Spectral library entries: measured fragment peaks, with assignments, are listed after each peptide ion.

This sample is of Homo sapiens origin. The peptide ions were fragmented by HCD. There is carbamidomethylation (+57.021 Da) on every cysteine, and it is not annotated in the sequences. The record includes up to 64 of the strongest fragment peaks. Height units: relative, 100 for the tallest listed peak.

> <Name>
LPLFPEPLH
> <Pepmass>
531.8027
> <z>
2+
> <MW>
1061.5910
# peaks
74.060 = 8,
84.045 = 7 [immonium E-H2O],
84.081 = 19,
86.097 = 93 [immonium L/I],
87.055 = 4,
98.060 = 5,
101.071 = 10,
104.053 = 6,
110.071 = 23 [immonium H],
120.066 = 3,
120.080 = 30 [immonium F],
128.107 = 4,
129.102 = 11,
132.080 = 10,
134.096 = 7,
143.118 = 4,
147.112 = 7,
155.117 = 3,
156.076 = 71 [y1],
169.133 = 5,
173.128 = 38,
175.119 = 9,
183.149 = 78 [a2],
185.127 = 3,
197.128 = 5,
201.123 = 8,
201.140 = 3,
203.154 = 15,
211.143 = 100 [b2],
217.169 = 2,
227.102 = 10 [int PE],
228.133 = 2,
229.136 = 4,
231.148 = 21,
233.164 = 7 [int LF-CO],
245.164 = 10,
261.157 = 7 [int LF],
269.159 = 2 [y2],
273.159 = 12,
296.657 = 10 [y5(2+)],
306.217 = 3 [b3-H2O],
324.154 = 7 [int PEP],
324.227 = 15 [b3],
343.232 = 9,
358.211 = 25 [int PLF],
360.197 = 3,
366.212 = 63 [y3],
370.191 = 7 [y6(2+)],
437.239 = 12 [int PEPL],
443.303 = 10 [a4],
471.294 = 11 [b4],
475.260 = 27 [y8(2+)],
477.247 = 2 [y4-H2O],
507.262 = 7,
562.252 = 3,
584.301 = 8,
592.307 = 62 [y5],
675.341 = 8,
721.363 = 3 [y6-H2O],
739.374 = 31 [y6],
788.415 = 2,
806.417 = 18,
852.462 = 12 [y7],
949.505 = 5 [y8]
Est. probability: 0.99

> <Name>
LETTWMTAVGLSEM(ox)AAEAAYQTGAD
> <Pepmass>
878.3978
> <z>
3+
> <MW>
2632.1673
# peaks
129.066 = 19 [int GA],
134.045 = 40 [y1],
136.076 = 44 [immonium Y],
159.077 = 48 [int TG],
185.092 = 23,
205.082 = 59 [y2],
212.103 = 19 [int QT-H2O],
213.087 = 13,
215.139 = 20 [a2],
230.114 = 68 [int QT],
243.134 = 24 [b2],
262.104 = 20 [y3],
292.130 = 39 [int YQ],
313.152 = 13,
341.146 = 23,
345.141 = 14 [y4-H2O],
358.174 = 10 [int QTGA],
363.151 = 100 [y4],
364.118 = 10 [int SEM(ox)],
375.166 = 10,
427.222 = 15 [b4-H2O],
473.199 = 25 [y5-H2O],
491.211 = 39 [y5],
503.227 = 12,
521.237 = 14,
534.221 = 15,
574.264 = 11,
592.273 = 13,
605.261 = 13,
613.305 = 9 [b5-H2O],
631.309 = 13 [b5],
635.235 = 14,
636.261 = 18 [y6-H2O],
654.274 = 34 [y6],
676.299 = 17,
706.274 = 10,
707.291 = 11,
725.307 = 12 [y7],
726.324 = 16,
744.340 = 18 [b6-H2O],
762.353 = 16 [b6],
774.343 = 13,
775.356 = 15,
777.313 = 12,
778.331 = 15 [y8-H2O],
787.350 = 11,
796.353 = 13 [y8],
805.345 = 26,
827.380 = 12,
845.385 = 17 [b7-H2O],
858.384 = 10,
863.397 = 16 [b7],
876.377 = 26,
898.414 = 11,
916.422 = 24 [b8-H2O],
934.431 = 24 [b8],
947.417 = 27,
997.480 = 17,
1015.491 = 40 [b9-H2O],
1033.507 = 30 [b9],
1046.485 = 14,
1090.532 = 12 [b10],
1186.596 = 10,
1203.595 = 14
Est. probability: 0.99